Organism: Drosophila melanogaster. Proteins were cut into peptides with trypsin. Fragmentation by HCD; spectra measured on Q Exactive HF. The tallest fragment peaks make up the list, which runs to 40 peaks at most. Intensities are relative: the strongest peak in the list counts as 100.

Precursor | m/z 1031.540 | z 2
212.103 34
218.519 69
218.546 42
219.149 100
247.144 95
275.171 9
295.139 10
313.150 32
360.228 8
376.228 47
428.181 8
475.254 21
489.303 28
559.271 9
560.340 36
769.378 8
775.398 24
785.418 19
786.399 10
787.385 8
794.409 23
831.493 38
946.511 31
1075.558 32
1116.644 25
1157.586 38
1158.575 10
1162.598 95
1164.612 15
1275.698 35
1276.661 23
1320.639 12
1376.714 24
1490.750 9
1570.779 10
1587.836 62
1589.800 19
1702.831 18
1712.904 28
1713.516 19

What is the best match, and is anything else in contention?
- VFLDPNTLSEDGTIALTQK (prob. 99%)

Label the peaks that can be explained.
275.17 y2, 489.30 y4, 560.34 y5, 831.49 y8, 946.51 y9, 1075.56 y10, 1162.60 y11, 1275.70 y12, 1376.71 y13, 1490.75 y14, 1587.84 y15, 794.41 y15(2+), 1702.83 y16, 247.14 b2, 360.23 b3, 475.25 b4, 787.39 b7, 1570.78 y15-NH3, 785.42 y15-H2O(2+), 769.38 b7-H2O, 219.15 a2, 212.10 int(PN), 295.14 int(PNT-H2O), 313.15 int(PNT)

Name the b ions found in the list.
b2, b3, b4 and b7.

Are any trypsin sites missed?
None present.

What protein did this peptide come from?
Prolyl endopeptidase (Dmel\CG5355, Q9VKW5), residues 158 to 176 (shared; other genes: 1).